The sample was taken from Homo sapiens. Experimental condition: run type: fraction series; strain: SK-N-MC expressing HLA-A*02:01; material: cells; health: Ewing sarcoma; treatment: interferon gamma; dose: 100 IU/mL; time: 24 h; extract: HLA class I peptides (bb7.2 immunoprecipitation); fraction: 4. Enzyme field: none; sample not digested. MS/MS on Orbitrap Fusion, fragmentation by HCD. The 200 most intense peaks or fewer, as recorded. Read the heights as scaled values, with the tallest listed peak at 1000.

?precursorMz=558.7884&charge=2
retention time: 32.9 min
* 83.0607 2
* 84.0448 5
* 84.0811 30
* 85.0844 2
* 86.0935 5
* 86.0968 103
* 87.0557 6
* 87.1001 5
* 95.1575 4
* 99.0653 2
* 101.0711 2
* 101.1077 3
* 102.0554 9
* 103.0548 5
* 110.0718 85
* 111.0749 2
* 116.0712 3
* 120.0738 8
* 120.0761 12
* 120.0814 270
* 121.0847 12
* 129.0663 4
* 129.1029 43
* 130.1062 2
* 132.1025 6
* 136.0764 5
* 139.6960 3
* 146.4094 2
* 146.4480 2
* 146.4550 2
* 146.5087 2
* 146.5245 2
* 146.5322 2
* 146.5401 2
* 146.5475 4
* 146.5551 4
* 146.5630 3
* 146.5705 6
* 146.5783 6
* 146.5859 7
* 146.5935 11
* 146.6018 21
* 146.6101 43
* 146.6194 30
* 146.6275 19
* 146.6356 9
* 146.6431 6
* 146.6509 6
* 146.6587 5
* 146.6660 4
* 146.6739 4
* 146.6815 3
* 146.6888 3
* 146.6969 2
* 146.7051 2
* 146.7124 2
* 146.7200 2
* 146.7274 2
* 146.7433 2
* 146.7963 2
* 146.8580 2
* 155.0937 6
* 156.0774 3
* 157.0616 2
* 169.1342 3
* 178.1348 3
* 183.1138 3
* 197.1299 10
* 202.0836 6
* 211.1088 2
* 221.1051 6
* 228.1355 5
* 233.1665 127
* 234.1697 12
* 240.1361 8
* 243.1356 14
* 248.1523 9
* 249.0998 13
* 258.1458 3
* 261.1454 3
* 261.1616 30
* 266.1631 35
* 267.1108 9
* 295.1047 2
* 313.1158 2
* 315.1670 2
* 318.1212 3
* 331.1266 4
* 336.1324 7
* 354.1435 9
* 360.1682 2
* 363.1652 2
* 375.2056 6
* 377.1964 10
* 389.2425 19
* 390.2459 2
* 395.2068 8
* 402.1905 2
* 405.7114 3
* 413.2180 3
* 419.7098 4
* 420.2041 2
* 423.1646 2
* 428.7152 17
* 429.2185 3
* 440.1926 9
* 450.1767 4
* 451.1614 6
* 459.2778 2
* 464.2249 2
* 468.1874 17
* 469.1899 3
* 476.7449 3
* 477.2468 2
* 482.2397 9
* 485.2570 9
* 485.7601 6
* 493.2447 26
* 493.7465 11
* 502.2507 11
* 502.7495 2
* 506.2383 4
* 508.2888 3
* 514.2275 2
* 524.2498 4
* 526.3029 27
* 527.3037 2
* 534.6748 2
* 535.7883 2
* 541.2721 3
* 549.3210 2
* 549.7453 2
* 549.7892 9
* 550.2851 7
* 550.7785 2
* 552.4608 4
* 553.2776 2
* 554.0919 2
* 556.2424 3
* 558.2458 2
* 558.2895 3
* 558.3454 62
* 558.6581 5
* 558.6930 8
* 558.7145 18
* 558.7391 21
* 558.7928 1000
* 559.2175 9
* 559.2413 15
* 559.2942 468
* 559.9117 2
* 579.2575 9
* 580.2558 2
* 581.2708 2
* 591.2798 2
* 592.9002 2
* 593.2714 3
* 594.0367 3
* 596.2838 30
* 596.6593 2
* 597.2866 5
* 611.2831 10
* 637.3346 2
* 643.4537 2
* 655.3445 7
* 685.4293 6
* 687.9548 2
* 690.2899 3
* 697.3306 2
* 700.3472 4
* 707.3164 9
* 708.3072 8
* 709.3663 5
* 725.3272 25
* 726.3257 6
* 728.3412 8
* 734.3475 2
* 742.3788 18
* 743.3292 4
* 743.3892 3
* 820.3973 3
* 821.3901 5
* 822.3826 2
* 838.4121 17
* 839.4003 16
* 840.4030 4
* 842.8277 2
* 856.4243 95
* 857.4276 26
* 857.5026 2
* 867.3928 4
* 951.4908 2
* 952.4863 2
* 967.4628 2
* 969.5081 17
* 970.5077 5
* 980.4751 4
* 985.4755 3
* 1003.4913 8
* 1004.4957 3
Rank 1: FLNSEHKEI
Match probability: 99%
Chemical formula: C50H77N13O16
Theoretical neutral mass: 1115.5611 Da
Precursor error: +1.0 ppm
Bonds covered: 8 of 8
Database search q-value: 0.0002
Residues whose order the peaks leave open: none
Assigned peaks: 132.1025: y1; 261.1454: y2; 389.2425: y3; 526.3029: y4; 655.3445: y5; 742.3788: y6; 969.5081: y8; 485.2570: y8^2+; 261.1616: b2; 375.2056: b3; 591.2798: b5; 728.3412: b6; 985.4755: b8; 493.2447: b8^2+; 243.1356: y2-H2O; 508.2888: y4-H2O; 637.3346: y5-H2O; 951.4908: y8-H2O; 476.7449: y8-NH3^2+; 420.2041: b7-NH3^2+; 967.4628: b8-H2O; 233.1665: a2; 700.3472: a6; 549.7892: prec-H2O^2+; 558.7928: prec^2+; 202.0836: int NS; 228.1355: int LN; 240.1361: int KE-H2O; 249.0998: int EH-H2O; 258.1458: int KE; 266.1631: int HK; 267.1108: int EH; 313.1158: int NSE-H2O; 315.1670: int LNS; 331.1266: int NSE; 336.1324: int SEH-H2O; 354.1435: int SEH; 377.1964: int EHK-H2O; 395.2068: int EHK; 468.1874: int NSEH; 482.2397: int SEHK; 524.2498: int EHKE; 84.0448: E-H2O immonium; 84.0811: K-NH3 immonium; 86.0968: L/I immonium; 87.0557: N immonium; 101.1077: K immonium; 102.0554: E immonium; 110.0718: H immonium; 120.0814: F immonium; 85.0844: K-NH3 immonium isotope; 87.1001: L/I immonium isotope; 111.0749: H immonium isotope; 121.0847: F immonium isotope; 234.1697: a2 isotope; 390.2459: y3 isotope; 469.1899: int NSEH isotope; 477.2468: y8-NH3^2+ isotope; 485.7601: y8^2+ isotope; 493.7465: b8^2+ isotope; 527.3037: y4 isotope; 559.2942: prec^2+ isotope; 952.4863: y8-H2O isotope; 970.5077: y8 isotope